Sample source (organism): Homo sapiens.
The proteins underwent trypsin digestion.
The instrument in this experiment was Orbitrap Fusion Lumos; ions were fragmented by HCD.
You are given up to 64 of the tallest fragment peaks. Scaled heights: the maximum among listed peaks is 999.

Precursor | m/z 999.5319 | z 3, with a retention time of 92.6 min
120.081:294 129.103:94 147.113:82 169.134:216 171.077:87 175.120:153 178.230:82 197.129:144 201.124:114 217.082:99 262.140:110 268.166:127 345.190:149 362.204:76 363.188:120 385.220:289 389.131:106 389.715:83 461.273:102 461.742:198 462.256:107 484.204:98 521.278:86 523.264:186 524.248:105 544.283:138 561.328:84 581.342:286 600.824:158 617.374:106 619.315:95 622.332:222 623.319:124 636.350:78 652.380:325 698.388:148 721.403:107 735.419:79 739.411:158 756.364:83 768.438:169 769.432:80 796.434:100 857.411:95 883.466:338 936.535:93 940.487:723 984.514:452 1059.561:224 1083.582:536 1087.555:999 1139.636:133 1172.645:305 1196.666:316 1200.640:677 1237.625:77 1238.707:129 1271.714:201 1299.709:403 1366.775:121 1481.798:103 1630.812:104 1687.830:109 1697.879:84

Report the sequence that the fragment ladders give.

A neutral mass of 2995.574 Da follows from the precursor at m/z 999.5319 with charge 3+.

From a start of water plus a proton (19.018), the y ions read from the C-terminal end:
y1 147.113: +128.095 = K
y2 262.140: +115.027 = possibly D
y3 363.188: +101.048 = T
y4 462.256: +99.068 = V
y5 561.328: +99.072 = V
y6 698.388: +137.060 = H
y(n) 984.514: +286.126 = a gap of unknown composition
y(n) 1083.582: +99.068 = V
y(n) 1196.666: +113.084 = L/I
y(n) 1366.775: +170.109 = a gap consistent with A + V, or G + L/I
y(n) 1481.798: +115.023 = D
y(n) 1697.879: +216.081 = a gap consistent with D + T, or E + S
Interval from the last y ion to the full peptide (MH+): 1298.70 = a gap of unknown composition

The b series is read from the N-terminus and starts from a proton (1.007):
b(n) 385.220: +384.213 = a gap of unknown composition
b(n) 581.342: +196.122 = a gap consistent with P + V
b(n) 652.380: +71.038 = A
b(n) 739.411: +87.031 = S
b(n) 796.434: +57.023 = G
b(n) 883.466: +87.032 = S
b(n) 940.487: +57.021 = G
b(n) 1087.555: +147.068 = F
b(n) 1200.640: +113.085 = L/I
b(n) 1299.709: +99.069 = V
b(n) 1630.812: +331.103 = a gap of unknown composition
b(n) 1687.830: +57.018 = G

b 1687.830 plus y 1196.666 differs from the neutral mass plus two protons by 113.09 = L/I

These steps get as far as <384.213><196.122>ASGSGFLV<216.081>DGLLV<286.126>HVVT<115.027>K, leaving the gaps open. Mass does not tell L from I, so L stands for either.

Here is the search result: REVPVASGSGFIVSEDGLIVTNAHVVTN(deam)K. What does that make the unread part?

- REV: calculated 384.212, observed 384.213
- PV: calculated 196.121, observed 196.122
- SE: calculated 216.075, observed 216.081
- TNA: calculated 286.128, observed 286.126
- N(deam): calculated 115.027, observed 115.027
The peptide's calculated mass is 2995.561 Da.

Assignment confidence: secure, 98%
Fragment annotation: 147.113: y1+ +K, 262.140: y2+ +N(deam), 363.188: y3+ +T, 462.256: y4+ +V, 561.328: y5+ +V, 698.388: y6+ +H, 984.514: y9+ +TNA, 1083.582: y10+ +V, 1196.666: y11+ +I, 1366.775: y13+ +GL, 1481.798: y14+ +D, 1697.879: y16+ +SE, 385.220: b3+ +REV, 581.342: b5+ +PV, 652.380: b6+ +A, 739.411: b7+ +S, 796.434: b8+ +G, 883.466: b9+ +S, 940.487: b10+ +G, 1087.555: b11+ +F, 544.283: b11++, 1200.640: b12+ +I, 600.824: b12++, 1299.709: b13+ +V, 1630.812: b16+ +SED, 1687.830: b17+ +G, 129.103: y1-H2O+, 721.403: b7-H2O+, 389.715: b8-H2O++, 461.742: b10-H2O++, 768.438: a8+, 1059.561: a11+, 1172.645: a12+, 1271.714: a13+, 169.134: int. VP-CO, 197.129: int. VP, 201.124: int. VT, 217.082: int. SE, 268.166: int. PVA, 389.131: int. SEDG, 120.081: imm F